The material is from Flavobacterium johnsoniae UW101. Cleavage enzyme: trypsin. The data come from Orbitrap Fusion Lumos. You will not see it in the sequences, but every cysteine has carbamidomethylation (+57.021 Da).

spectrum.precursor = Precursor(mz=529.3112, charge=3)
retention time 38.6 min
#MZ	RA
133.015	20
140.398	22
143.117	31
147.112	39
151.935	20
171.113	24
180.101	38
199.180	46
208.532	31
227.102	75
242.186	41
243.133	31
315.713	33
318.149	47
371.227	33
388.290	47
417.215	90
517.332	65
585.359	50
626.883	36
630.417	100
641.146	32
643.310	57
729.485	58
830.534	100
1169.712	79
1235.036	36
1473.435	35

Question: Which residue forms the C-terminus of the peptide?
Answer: Lysine (K)

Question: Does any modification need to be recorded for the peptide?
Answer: Yes. On the peptide: oxidation on M4.

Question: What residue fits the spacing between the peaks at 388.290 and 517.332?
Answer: Gap 129.042: glutamate (E), residue mass 129.043.

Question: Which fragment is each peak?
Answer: 147.112: y1, 388.290: y3, 517.332: y4, 630.417: y5, 315.713: y5²⁺, 729.485: y6, 830.534: y7, 1169.712: y10, 585.359: y10²⁺, 417.215: b4, 643.310: b6, 242.186: a3, 143.117: internal GI-CO, 171.113: internal GI, 227.102: internal PE, 243.133: internal EI, 318.149: internal GIM[Oxidation], 371.227: internal ELK

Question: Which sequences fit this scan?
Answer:
#1 VGIM[Oxidation]PEITVIELKK (0.99)